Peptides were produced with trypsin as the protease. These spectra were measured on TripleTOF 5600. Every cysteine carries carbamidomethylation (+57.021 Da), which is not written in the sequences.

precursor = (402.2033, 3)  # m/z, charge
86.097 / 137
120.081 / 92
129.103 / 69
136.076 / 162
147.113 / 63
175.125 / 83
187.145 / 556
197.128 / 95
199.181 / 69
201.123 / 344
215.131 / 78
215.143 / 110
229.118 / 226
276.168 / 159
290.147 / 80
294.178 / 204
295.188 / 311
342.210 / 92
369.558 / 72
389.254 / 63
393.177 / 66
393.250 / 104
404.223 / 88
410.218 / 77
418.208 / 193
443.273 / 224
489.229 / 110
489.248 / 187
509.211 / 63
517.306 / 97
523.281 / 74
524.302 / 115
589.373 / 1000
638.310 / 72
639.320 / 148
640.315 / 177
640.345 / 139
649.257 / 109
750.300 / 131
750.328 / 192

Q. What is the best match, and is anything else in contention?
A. DLLLTCAQDR
Confidence in the match: 99%

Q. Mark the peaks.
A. 86.097 is L/I immonium, 201.123 is a2, 229.118 is b2, 290.147 is y2, 342.210 is b3, 418.208 is y3, 489.248 is y4, 750.328 is y6

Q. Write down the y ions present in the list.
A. y2, y3, y4 and y6.

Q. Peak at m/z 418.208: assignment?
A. m/z 418.208, ion y3, the last 3 residues (QDR), charge 1+.

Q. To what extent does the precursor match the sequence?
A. The expected m/z is 402.2045, making the error -3.1 ppm.

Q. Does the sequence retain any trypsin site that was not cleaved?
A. Missed cleavages: none.